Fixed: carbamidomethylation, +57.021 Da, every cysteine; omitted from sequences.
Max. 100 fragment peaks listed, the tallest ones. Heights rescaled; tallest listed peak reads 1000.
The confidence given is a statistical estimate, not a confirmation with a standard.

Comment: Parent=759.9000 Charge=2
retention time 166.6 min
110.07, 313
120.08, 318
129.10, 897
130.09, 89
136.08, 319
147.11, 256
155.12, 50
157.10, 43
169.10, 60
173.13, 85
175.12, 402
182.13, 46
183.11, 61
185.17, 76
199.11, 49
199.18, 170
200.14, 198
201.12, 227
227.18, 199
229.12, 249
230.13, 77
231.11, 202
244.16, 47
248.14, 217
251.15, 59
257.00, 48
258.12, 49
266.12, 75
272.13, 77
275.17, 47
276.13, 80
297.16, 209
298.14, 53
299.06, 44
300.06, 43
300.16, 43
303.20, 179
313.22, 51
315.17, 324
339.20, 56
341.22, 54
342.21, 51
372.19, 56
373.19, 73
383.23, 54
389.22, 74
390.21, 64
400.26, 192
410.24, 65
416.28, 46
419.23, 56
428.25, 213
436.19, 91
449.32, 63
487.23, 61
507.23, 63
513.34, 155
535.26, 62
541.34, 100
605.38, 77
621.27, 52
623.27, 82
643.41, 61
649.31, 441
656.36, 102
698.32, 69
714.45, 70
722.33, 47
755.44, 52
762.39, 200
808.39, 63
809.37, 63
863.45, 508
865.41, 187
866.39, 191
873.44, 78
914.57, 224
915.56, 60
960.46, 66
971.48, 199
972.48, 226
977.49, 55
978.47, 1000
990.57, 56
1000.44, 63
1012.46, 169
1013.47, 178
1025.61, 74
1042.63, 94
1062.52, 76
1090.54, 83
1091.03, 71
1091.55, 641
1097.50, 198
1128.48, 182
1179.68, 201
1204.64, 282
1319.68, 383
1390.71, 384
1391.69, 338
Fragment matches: 175.12 is y1, 182.13 is b2-H2O, 183.11 is b2-NH3, 200.14 is b2, 297.16 is b3-H2O, 298.14 is b3-NH3, 300.16 is int. ADL, 315.17 is b3, 373.19 is y6-NH3++, 400.26 is a4, 410.24 is b4-H2O, 428.25 is b4, 513.34 is a5, 535.26 is y4, 541.34 is b5, 649.31 is y5, 656.36 is b6, 762.39 is y6, 863.45 is y7, 960.46 is y8-H2O, 978.47 is y8, 1091.55 is y9, 1204.64 is y10, 1390.71 is y12
Hits: {"KADLLDTINSCIR": "99%"}
Formula: C63H111N19O22S
Calculated monoisotopic mass: 1517.7872 Da
Mass error: -1.1 ppm
Intensity explained: 38%
Bonds covered: 10 of 12
Source protein: High affinity cAMP-specific and IBMX-insensitive 3',5'-cyclic phosphodiesterase 8A (PDE8A, O60658)
Taxon: Homo sapiens
Observed mass: 1517.785 Da

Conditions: The sample comes from Homo sapiens. The sample: strain: HEK293T; material: cells; method: Q Exactive, data-dependent MS/MS. Enzymatic digestion was performed using trypsin. Fragmentation mode: HCD.